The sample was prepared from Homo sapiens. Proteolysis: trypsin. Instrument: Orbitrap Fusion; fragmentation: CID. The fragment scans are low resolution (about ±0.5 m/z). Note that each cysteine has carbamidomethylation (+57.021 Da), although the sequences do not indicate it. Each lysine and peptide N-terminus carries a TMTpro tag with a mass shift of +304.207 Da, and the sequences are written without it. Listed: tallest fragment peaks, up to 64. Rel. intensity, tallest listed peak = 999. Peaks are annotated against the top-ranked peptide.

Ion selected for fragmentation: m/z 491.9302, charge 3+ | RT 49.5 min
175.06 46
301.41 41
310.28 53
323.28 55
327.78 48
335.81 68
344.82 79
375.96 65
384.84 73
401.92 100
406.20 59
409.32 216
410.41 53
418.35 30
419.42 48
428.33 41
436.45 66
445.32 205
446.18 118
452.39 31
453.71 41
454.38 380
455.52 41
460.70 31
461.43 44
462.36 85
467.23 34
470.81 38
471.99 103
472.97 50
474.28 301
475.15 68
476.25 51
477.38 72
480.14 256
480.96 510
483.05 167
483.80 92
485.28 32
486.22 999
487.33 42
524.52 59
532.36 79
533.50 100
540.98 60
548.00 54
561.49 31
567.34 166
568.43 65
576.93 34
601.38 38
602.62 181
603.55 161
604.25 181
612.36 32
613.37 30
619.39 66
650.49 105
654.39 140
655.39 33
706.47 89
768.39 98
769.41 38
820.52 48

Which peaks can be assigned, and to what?
175.06 y1, 409.32 y3, 567.34 y5, 654.39 y6, 327.78 y6²⁺, 768.39 y7, 384.84 y7²⁺, 428.33 y8²⁺, 471.99 y9²⁺, 418.35 b1, 532.36 b2, 619.39 b3, 706.47 b4, 820.52 b5, 454.38 b6²⁺, 533.50 b8²⁺, 650.49 b10²⁺, 601.38 b3-H2O, 401.92 b5-H2O²⁺, 445.32 b6-H2O²⁺, 480.96 b7-H2O²⁺, 486.22 p-H2O³⁺, 410.41 y3 13C, 568.43 y5 13C, 655.39 y6 13C, 769.41 y7 13C

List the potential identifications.
LNSSNSASPHR
Chance of being right: 0.99
Close rivals: nothing close